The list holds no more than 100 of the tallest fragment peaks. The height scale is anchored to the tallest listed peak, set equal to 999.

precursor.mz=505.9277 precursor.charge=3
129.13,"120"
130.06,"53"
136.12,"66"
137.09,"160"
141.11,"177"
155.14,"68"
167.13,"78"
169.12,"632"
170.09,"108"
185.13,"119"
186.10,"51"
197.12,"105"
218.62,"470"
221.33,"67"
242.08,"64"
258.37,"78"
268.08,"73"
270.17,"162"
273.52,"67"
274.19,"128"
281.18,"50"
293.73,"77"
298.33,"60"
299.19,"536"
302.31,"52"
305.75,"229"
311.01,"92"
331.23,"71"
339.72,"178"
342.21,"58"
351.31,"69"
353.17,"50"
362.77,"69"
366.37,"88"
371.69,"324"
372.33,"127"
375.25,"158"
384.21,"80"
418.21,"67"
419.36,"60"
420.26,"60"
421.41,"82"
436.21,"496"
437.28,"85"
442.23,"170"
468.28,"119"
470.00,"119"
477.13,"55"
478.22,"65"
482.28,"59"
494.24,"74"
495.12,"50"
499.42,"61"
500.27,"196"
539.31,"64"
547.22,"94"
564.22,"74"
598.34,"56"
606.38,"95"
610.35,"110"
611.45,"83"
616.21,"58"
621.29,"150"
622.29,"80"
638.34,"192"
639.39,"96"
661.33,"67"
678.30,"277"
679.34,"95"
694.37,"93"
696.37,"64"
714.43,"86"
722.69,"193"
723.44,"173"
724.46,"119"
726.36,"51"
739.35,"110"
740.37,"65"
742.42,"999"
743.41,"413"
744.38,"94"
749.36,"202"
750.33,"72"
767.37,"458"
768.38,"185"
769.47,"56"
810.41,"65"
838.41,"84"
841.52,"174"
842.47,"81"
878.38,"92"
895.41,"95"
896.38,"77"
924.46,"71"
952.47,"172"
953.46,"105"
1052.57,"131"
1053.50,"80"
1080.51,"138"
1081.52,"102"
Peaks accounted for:
mz,ion
185.13,y1 +R[Label:13C(6)15N(4)]
242.08,y2 +G
299.19,y3 +G
436.21,y4 +H
218.62,y4^2
564.22,y5 +Q
621.29,y6 +G
678.30,y7 +G
339.72,y7^2
749.36,y8 +A
878.38,y9 +E
694.37,y13^2
129.13,b2 +AG
442.23,b4 +FR[Label:13C(6)15N(4)]
539.31,b5 +P
270.17,b5^2
638.34,b6 +V
767.37,b7 +E
384.21,b7^2
838.41,b8 +A
895.41,b9 +G
952.47,b10 +G
1080.51,b11 +Q
167.13,y1-H2O
281.18,y3-H2O
418.21,y4-H2O
547.22,y5-NH3
661.33,y7-NH3
610.35,a6
375.25,y8^2 or b7-H2O^2
437.28,y4 iso1
622.29,y6 iso1
639.39,b6 iso1
679.34,y7 iso1
768.38,b7 iso1
953.46,b10 iso1
1081.52,b11 iso1
Hits:
1. AGFR[Label:13C(6)15N(4)]PVEAGGQHGGR[Label:13C(6)15N(4)] - 99%
Elemental formula: C51[13C]12H98N16[15N]8O19 | Theoretical neutral mass: 1514.7605 Da | Mass error: +0.5 ppm | Explained intensity: 43% | Protein's organism: Homo sapiens | Observed mass: 1514.761 Da | Order not fixed by the main ion series: A1-G2, F3-R4

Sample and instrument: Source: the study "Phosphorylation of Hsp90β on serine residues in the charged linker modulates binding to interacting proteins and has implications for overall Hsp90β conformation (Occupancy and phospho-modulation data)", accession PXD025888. Sample: Homo sapiens. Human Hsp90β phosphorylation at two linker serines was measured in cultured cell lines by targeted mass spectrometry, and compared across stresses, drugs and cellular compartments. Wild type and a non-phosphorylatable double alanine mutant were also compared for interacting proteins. Tandem mass spectra were obtained on Orbitrap Fusion. Fragments were measured at unit resolution, so match them within 0.5 m/z.